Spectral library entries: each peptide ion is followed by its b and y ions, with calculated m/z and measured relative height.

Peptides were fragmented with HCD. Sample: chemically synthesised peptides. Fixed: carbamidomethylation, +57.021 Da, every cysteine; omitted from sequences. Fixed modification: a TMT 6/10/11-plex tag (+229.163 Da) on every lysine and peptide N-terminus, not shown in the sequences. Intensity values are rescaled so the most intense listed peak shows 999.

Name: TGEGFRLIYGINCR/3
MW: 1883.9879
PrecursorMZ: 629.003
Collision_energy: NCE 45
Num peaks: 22
175.119 999 y1
331.218 310 b1
335.150 150 y2
388.239 180 b2
439.240 559 b6^2
448.226 80 y7^2
449.193 190 y3
495.782 110 b7^2
517.282 569 b3
552.324 120 b8^2
562.277 110 y4
574.303 819 b4
619.298 669 y5
633.856 100 b9^2
662.367 380 b10^2
684.864 180 y11^2
721.372 300 b5
775.930 70 b12^2
782.361 979 y6
855.945 60 b13^2
895.445 410 y7
1008.530 480 y8

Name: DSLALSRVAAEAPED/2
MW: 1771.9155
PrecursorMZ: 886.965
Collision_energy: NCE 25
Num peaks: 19
345.197 280 b1
360.140 689 y3
431.177 260 y4
545.313 70 b3
571.840 70 b9^2
607.359 100 b10^2
616.350 80 b4
671.880 999 b11^2
707.399 689 b12^2
729.434 100 b5
755.925 90 b13^2
820.446 649 b14^2
1044.496 70 y10
1142.673 50 b9
1157.580 60 y11
1228.617 70 y12
1342.753 190 b11
1413.790 240 b12
1428.733 80 y14

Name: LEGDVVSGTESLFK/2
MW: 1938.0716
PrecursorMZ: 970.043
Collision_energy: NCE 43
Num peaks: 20
343.254 260 b1
376.276 330 y1
472.297 210 b2
523.344 240 y2
529.318 50 b3
636.428 70 y3
644.345 999 b4
723.460 110 y4
743.414 300 b5
842.482 160 b6
852.503 30 y5
929.514 50 b7
953.551 20 y6
986.536 30 b8
1087.583 30 b9
1097.604 70 y8
1196.672 30 y9
1216.626 40 b10
1295.741 10 y10
1303.658 30 b11